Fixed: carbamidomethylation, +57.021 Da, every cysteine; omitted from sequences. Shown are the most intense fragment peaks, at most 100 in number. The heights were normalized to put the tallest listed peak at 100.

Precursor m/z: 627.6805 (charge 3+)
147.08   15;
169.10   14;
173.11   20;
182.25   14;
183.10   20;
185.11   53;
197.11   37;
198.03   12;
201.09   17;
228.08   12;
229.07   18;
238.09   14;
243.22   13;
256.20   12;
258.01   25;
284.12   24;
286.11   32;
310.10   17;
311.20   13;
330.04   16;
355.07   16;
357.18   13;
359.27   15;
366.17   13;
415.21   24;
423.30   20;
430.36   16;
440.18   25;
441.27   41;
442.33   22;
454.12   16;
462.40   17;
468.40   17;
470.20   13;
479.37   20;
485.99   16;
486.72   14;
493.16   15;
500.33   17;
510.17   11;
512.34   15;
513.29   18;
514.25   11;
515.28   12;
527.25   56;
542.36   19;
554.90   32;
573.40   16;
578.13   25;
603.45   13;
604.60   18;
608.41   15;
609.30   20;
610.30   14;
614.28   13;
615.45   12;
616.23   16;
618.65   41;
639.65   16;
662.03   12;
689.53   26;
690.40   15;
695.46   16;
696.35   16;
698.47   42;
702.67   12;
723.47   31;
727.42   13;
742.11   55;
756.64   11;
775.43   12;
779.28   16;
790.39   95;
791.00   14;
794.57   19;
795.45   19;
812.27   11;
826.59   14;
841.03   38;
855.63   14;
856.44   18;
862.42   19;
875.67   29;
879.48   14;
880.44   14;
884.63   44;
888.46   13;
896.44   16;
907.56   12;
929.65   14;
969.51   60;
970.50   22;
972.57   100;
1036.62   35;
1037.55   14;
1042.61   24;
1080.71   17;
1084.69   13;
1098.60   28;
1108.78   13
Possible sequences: {"LSTPSSVTK(+8)PANSVFTTK(+8)": "99%"}
Formula: C70[13C]12H137N17[15N]4O28
Backbone bonds with an ion: 11 of 17
Source protein: Zinc finger CCCH-type antiviral protein 1 (ZC3HAV1, Q7Z2W4)
Organism: Homo sapiens
Precursor neutral mass: 1880.020 Da
Fragment matches:
y9	972.57
y15 2+	790.39
y15 3+	527.25
y14 2+	742.11
y17 2+	884.63
y13 2+	698.47
y16 2+	841.03
y10 2+	554.90
b14 2+ or y13-H2O 2+	689.53
b3-H2O	284.12
a2	173.11
b2-H2O	183.10
b2	201.09
b6	573.40
y9 2+	486.72
y5	603.45
y10	1108.78
y3	357.18
y2	256.20

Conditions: Species of origin: Homo sapiens. The sample: strain: HEK293 Flp-In T-REx; material: whole cell lysate; medium: SILAC DMEM high glucose with 10% dialyzed FBS; time: 72 h after siRNA transfection; silac mix: TRABD siRNA versus non-targeting siRNA. Proteins were proteolysed with trypsin. Acquisition: HCD on Orbitrap Ascend. The fragment scans are low resolution (about ±0.5 m/z).